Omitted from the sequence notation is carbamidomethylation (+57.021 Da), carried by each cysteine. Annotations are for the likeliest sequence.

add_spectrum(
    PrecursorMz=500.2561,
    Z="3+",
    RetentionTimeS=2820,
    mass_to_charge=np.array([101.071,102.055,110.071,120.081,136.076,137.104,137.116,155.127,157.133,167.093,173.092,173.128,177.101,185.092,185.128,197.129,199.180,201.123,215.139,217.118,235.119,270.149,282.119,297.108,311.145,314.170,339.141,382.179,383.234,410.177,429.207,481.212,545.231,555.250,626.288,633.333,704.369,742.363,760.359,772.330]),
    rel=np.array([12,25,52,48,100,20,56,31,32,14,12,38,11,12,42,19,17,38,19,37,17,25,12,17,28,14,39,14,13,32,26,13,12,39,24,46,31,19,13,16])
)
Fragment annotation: y2 at 217.118; y6 at 555.250; y7 at 626.288; b2 at 201.123; y1-H2O at 102.055; b3-H2O at 270.149; b4-H2O at 383.234; a2 at 173.128; internal SGH at 282.119; internal GSGH at 339.141; imm(Q) at 101.071; imm(H) at 110.071
ID: ISSIQATTAAGSGHPT
Certainty: 0.90
Mods: none; Formula: C62H103N19O24; Calculated mass: 1497.7423 Da; Precursor mass error: +2.8 ppm; Matched intensity: 33%; Protein match: Transketolase (TKT, P29401); Position in protein: 24-39

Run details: Sampled organism(s): Homo sapiens. Peptides were fragmented with HCD.